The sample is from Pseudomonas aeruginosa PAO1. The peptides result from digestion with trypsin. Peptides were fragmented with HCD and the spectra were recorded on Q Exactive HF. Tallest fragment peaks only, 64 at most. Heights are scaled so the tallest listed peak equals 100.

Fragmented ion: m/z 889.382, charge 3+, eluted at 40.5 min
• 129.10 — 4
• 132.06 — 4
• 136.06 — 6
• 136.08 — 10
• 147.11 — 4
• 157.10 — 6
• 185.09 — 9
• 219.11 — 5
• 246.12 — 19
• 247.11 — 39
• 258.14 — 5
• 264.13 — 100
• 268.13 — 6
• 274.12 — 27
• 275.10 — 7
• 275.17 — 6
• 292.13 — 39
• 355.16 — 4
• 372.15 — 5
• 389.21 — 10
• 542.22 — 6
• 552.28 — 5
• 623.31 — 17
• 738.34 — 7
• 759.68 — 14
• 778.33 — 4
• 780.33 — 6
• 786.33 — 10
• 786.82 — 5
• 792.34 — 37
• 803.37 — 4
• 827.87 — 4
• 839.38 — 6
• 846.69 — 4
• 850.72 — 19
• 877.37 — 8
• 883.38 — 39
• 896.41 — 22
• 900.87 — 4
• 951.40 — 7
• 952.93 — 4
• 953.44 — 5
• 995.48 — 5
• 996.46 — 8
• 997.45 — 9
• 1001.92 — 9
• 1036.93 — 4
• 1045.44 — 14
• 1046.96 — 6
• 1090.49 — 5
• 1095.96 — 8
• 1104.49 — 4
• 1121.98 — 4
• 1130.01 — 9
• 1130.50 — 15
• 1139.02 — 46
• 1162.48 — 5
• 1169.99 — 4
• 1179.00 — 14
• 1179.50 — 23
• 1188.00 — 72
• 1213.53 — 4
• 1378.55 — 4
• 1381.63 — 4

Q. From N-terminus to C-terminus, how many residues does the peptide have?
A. Number of residues: 24.

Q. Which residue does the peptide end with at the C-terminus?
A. K (lysine).

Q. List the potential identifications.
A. {"QYPSTSTTVEGHTDS(ph)VGTDAYNQK": 0.95}

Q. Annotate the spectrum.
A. 264.13 a2 | 1188.00 y22(2+) | 1139.02 y22-H3PO4(2+) | 883.38 precursor-H2O(3+) | 292.13 b2 | 792.34 y22(3+) | 274.12 b2-H2O | 1179.50 y22-NH3(2+) | 896.41 y8 | 623.31 y5 | 1179.00 y22-H2O(2+) | 1045.44 y19(2+) | 136.08 immonium Y | 389.21 y3 | 1001.92 y18(2+) | 185.09 PS internal | 1095.96 y20(2+) | 996.46 y19-H3PO4(2+) | 951.40 y17(2+) | 738.34 y6 | 275.10 b2-NH3 | 268.13 y4-NH3(2+) | 157.10 VG internal | 275.17 y2 | 839.38 y7 | 552.28 y4 | 995.48 y9 | 786.82 y14(2+) | 258.14 y2-NH3 | 953.44 y18-H3PO4(2+) isotope | 1162.48 y10 | 372.15 b3-NH3 | 1378.55 y12 | 129.10 y1-H2O | 1036.93 y19-NH3(2+) | 147.11 y1 | 846.69 y23(3+) | 952.93 y18-H3PO4(2+) | 900.87 y16(2+)